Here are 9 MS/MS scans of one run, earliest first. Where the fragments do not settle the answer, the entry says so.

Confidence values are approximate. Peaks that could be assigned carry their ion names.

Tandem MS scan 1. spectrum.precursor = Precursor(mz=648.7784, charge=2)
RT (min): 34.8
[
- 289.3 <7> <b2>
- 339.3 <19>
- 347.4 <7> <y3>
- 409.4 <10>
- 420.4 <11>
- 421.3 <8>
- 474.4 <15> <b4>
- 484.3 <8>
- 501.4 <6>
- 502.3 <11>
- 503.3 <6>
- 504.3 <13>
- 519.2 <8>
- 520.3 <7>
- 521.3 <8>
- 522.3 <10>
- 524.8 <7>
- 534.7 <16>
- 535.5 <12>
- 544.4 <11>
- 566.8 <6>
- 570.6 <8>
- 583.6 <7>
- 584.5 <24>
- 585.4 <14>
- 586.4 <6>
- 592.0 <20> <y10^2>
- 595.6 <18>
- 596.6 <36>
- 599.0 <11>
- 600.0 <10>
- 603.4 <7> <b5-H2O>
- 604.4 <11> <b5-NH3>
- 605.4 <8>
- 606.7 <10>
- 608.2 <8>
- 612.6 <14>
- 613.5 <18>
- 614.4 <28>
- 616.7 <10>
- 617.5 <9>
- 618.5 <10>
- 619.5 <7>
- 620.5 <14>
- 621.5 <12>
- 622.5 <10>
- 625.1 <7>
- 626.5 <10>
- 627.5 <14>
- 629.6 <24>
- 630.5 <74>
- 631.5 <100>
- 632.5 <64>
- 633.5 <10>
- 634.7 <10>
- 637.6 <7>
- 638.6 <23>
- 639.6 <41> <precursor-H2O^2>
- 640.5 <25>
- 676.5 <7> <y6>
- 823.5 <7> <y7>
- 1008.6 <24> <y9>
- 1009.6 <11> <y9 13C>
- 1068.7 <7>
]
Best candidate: NC[+71.0371]GQM[+15.9949]SEIEAK
Certainty: 90%
Intensity explained: 16% | Backbone bonds with an ion: 5 of 10

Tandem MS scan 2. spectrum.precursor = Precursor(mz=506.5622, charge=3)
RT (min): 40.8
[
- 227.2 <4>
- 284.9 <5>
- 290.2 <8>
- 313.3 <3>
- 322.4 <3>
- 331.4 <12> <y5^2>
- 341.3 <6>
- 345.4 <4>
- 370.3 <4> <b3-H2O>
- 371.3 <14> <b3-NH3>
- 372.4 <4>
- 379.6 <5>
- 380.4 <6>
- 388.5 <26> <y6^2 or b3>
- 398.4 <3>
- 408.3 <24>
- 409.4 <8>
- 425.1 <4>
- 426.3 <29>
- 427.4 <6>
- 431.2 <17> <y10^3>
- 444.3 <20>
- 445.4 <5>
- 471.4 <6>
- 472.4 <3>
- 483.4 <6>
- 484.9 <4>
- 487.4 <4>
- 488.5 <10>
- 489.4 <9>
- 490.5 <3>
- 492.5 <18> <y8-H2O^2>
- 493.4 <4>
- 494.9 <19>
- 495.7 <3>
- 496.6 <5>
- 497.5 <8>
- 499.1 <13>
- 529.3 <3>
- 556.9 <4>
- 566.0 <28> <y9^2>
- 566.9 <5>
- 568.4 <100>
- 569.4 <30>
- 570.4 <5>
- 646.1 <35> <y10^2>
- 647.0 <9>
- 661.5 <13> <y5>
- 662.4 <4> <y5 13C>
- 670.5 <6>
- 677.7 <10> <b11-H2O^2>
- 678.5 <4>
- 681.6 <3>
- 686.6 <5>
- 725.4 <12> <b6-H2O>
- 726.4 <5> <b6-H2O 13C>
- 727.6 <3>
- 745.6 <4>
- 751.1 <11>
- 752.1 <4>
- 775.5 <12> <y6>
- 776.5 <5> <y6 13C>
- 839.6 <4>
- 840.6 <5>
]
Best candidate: QVC[+57.0215]EPENPC[+71.0371]KDK
Certainty: 35%

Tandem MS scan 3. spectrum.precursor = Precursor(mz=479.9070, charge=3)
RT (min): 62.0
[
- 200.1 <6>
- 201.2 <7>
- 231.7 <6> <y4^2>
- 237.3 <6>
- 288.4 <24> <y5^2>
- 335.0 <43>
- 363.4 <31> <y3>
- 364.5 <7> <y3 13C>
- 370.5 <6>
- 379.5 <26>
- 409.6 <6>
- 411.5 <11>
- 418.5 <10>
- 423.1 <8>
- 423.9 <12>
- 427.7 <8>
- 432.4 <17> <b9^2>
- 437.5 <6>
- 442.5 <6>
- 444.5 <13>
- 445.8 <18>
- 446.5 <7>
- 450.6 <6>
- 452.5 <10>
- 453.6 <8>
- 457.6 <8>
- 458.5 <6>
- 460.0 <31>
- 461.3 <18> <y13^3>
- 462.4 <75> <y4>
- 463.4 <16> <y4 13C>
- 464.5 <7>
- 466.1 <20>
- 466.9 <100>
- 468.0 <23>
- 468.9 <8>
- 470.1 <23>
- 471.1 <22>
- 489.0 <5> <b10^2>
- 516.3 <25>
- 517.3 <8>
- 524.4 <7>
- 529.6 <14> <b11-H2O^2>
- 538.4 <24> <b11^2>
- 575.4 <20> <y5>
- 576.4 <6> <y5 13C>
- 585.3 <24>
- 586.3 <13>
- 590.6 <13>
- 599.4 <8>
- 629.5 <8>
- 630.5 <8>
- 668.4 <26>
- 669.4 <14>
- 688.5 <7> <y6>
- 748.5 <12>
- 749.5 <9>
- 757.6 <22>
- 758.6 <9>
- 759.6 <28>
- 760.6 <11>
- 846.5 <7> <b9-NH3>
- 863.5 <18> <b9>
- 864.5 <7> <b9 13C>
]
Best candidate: GN[+0.9840]GPHDNGIIVSTR
Certainty: 25%
Runners-up: GNGPHDN[+0.9840]GIIVSTR (20%)

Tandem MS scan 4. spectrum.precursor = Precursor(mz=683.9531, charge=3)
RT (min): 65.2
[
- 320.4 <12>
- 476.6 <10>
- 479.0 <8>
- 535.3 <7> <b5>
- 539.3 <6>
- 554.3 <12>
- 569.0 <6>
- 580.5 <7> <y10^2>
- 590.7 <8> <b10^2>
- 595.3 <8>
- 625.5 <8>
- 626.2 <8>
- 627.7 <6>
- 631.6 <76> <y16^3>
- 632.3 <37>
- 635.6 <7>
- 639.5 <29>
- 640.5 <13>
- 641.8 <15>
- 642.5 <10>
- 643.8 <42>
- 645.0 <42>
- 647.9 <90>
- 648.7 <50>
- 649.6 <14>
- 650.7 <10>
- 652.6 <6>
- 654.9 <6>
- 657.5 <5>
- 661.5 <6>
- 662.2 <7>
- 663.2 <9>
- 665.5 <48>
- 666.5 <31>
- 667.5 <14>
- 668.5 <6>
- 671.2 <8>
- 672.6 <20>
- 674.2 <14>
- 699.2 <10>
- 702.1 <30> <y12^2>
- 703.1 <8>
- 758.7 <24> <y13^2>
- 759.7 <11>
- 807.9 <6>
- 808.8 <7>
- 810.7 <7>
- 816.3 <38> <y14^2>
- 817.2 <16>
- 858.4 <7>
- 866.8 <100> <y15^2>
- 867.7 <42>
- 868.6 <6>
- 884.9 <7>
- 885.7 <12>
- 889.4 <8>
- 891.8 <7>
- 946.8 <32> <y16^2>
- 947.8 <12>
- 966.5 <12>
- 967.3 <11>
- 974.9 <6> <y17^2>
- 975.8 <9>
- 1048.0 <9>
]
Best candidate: TGC[+57.0215]TDINEC[+57.0215]EIGAHNC[+71.0371]GK
Certainty: 35%

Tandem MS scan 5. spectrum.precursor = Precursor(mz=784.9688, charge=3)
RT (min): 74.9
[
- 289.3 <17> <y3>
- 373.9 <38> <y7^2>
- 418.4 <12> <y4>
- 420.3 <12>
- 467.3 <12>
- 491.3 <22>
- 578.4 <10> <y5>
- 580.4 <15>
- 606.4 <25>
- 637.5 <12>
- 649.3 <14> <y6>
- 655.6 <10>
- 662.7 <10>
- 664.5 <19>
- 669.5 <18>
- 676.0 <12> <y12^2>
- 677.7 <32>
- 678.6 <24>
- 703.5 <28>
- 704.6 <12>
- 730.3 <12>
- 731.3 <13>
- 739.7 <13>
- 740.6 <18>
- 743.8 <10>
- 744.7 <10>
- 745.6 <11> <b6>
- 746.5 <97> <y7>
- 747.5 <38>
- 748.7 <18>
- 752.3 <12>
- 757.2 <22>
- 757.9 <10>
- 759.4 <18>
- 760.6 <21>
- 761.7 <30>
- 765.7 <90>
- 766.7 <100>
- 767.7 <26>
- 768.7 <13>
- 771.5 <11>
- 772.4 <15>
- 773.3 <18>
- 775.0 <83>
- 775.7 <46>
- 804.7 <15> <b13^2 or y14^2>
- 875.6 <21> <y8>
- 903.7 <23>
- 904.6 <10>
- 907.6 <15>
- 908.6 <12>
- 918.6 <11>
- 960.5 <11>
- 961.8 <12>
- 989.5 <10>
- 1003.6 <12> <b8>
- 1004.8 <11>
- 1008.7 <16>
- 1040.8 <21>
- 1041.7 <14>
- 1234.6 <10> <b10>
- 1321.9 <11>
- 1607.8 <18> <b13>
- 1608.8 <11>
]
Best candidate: LEC[+57.0215]IDNDE[+14.0157]C[+57.0215]ADEEPAC[+57.0215]EGGR
Certainty: 25%
Runners-up: LE[+14.0157]C[+57.0215]IDNDEC[+57.0215]ADEEPAC[+57.0215]EGGR (20%); LEC[+57.0215]IDND[+14.0157]EC[+57.0215]ADEEPAC[+57.0215]EGGR (20%); LEC[+57.0215]ID[+14.0157]NDEC[+57.0215]ADEEPAC[+57.0215]EGGR (15%)

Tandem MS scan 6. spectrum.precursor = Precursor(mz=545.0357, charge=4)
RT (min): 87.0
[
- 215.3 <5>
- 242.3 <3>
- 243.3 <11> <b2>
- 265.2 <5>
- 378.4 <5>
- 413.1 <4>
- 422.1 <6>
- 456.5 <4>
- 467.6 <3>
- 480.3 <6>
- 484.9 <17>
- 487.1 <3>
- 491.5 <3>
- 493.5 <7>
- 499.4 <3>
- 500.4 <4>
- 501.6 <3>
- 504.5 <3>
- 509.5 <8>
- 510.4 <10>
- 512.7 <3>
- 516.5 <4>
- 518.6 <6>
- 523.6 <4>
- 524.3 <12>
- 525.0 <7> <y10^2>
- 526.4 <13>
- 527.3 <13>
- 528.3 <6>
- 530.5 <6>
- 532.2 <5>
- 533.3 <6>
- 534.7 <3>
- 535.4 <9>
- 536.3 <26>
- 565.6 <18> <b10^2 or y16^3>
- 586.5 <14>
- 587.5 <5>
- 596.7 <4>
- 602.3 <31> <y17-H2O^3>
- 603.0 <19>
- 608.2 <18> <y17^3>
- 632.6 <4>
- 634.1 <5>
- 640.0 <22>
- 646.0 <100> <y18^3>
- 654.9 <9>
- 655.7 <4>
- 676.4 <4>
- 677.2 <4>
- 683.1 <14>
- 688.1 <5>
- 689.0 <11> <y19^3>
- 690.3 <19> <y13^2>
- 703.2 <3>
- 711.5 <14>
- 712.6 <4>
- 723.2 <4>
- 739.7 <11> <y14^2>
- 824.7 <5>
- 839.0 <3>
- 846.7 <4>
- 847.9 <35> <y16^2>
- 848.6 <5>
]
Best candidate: LEIQSQVDSQ[+0.9840]HVGHSVLTAK
Certainty: 65%
Runners-up: LEIQ[+0.9840]SQVDSQHVGHSVLTAK (15%); LEIQSQ[+0.9840]VDSQHVGHSVLTAK (10%)

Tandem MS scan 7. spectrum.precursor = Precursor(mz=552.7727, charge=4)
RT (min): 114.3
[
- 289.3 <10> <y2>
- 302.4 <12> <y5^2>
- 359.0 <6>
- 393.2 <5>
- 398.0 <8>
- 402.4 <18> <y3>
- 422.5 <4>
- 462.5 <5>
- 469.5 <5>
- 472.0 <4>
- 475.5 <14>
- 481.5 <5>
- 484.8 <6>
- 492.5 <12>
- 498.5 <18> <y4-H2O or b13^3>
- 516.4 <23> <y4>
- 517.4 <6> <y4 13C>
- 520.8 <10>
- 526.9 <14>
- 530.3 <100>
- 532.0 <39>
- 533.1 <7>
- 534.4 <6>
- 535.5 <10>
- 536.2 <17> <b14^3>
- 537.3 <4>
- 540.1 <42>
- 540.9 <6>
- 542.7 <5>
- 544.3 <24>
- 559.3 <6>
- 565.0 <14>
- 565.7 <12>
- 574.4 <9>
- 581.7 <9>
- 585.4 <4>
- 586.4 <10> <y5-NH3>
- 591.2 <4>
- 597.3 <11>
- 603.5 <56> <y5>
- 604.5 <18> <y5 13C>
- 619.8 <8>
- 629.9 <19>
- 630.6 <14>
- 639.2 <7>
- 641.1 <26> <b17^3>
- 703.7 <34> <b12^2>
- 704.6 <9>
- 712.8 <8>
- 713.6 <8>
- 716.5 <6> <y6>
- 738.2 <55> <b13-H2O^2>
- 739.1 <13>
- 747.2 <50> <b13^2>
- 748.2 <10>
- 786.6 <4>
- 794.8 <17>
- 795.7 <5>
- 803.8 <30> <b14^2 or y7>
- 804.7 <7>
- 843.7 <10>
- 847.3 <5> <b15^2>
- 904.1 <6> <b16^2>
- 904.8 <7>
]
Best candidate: GHQDKDTTFDLFSISNINR
Certainty: 99%
Intensity explained: 42% | Backbone bonds with an ion: 6 of 18

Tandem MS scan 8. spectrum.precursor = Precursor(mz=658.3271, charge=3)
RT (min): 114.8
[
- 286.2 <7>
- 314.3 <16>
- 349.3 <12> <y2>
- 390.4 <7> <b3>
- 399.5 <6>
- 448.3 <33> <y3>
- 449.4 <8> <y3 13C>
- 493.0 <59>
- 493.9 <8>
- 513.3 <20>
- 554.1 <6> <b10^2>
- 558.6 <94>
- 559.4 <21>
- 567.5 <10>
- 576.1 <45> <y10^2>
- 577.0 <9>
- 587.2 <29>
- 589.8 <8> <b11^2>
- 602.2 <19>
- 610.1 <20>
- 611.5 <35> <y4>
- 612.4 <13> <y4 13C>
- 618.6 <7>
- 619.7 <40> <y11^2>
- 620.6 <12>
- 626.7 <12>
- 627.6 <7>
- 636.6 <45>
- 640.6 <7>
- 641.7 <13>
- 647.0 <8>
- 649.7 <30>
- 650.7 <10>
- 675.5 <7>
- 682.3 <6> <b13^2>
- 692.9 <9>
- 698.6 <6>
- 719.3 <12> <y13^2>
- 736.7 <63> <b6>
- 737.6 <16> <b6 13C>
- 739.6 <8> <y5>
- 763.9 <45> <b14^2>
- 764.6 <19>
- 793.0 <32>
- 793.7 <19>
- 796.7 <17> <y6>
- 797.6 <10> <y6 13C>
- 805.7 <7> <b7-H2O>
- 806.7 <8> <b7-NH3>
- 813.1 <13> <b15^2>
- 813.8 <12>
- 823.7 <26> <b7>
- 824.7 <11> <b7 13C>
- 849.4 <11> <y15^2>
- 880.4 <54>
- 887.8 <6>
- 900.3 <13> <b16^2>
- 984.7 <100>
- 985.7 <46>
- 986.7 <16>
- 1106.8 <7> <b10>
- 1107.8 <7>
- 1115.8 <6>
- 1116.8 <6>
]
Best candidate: LYIFQASPADAGQYVC[+71.0371]R
Certainty: 75%

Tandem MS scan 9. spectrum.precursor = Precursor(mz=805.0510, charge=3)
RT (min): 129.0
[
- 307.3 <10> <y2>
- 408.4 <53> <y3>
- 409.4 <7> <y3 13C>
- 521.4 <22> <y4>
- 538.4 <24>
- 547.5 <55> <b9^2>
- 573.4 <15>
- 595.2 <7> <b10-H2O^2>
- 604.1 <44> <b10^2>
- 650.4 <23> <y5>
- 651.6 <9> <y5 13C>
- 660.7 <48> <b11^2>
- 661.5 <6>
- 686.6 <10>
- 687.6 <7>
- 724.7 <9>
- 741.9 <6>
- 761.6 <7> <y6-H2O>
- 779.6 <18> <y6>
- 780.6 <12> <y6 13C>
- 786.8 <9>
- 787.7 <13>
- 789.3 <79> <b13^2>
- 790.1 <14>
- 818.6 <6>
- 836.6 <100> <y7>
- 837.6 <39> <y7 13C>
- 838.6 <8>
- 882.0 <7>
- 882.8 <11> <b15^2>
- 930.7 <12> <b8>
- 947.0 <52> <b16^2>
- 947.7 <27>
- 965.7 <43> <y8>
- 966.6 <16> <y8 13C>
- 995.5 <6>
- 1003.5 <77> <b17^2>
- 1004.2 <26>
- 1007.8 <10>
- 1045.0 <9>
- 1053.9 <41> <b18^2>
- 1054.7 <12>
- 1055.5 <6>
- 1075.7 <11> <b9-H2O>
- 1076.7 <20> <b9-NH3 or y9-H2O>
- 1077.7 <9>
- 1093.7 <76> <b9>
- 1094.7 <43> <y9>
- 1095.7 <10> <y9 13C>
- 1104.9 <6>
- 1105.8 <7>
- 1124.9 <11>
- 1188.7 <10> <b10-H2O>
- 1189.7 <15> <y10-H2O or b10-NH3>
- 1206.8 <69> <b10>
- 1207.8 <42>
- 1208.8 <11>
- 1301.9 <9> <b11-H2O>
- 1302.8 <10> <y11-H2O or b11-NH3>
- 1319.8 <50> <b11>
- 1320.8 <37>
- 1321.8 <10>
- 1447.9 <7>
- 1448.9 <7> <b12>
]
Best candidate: VSVLC[+57.0215]QENYLIQ[+0.9840]EGEEITC[+57.0215]K
Certainty: 80%
Runners-up: VSVLC[+57.0215]QEN[+0.9840]YLIQEGEEITC[+57.0215]K (10%); VSVLC[+57.0215]Q[+0.9840]ENYLIQEGEEITC[+57.0215]K (5%)

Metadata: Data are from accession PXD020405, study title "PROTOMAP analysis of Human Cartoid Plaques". Sampled organism(s): Homo sapiens. Experimental condition: material: carotid atherosclerotic plaque tissue; clinical group: carotid atherosclerosis; method: SDS-PAGE in-gel tryptic digest, label-free LC-MS/MS; fraction: gel band 2. Protease for the digest: trypsin. For these spectra the fragmentation method was CID. Fragment m/z values are accurate only to about 0.5.